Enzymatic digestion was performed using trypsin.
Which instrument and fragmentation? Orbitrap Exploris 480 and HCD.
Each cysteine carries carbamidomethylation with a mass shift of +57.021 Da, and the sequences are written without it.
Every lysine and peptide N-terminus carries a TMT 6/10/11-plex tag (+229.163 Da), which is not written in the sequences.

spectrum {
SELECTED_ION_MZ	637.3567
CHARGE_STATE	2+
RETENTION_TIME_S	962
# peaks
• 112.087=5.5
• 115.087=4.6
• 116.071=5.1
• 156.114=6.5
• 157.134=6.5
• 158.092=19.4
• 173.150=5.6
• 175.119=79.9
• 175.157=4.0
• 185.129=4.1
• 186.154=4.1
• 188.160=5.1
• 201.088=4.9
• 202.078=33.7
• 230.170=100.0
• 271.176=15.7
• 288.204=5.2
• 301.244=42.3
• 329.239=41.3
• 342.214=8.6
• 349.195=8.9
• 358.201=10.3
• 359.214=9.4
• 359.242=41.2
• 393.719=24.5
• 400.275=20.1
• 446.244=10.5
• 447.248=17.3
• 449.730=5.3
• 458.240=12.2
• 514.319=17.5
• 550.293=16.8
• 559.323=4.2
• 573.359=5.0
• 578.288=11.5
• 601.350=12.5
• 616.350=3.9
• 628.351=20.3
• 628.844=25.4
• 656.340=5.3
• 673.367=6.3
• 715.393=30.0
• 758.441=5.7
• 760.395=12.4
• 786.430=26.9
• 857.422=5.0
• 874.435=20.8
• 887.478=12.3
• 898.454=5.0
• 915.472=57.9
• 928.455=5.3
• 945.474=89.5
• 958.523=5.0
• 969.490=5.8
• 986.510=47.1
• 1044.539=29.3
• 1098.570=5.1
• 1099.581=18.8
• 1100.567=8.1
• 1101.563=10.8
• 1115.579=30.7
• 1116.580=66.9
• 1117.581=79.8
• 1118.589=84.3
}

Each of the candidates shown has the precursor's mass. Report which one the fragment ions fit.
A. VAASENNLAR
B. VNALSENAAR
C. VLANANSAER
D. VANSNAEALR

VANSNAEALR (D). Matched b and y ions per candidate: 8 for A, 6 for B, 4 for C and 16 for D.

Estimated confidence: confident, 99%
Fragment ions: 175.119 -> y1, 288.204 -> y2, 359.242 -> y3, 559.323 -> y5, 673.367 -> y6, 760.395 -> y7, 874.435 -> y8, 945.474 -> y9, 329.239 -> b1, 400.275 -> b2, 514.319 -> b3, 601.350 -> b4, 715.393 -> b5, 786.430 -> b6, 915.472 -> b7, 986.510 -> b8, 158.092 -> y1-17, 271.176 -> y2-17, 342.214 -> y3-17, 656.340 -> y6-17, 928.455 -> y9-17, 898.454 -> b7-17, 969.490 -> b8-17, 301.244 -> a1, 573.359 -> a4, 758.441 -> a6, 887.478 -> a7, 628.351 -> prec-18^2, 628.844 -> prec-17^2, 157.134 -> int AL-28, 185.129 -> int AL, 201.088 -> int AE, 112.087 -> imm(R-17), 230.170 -> intact tag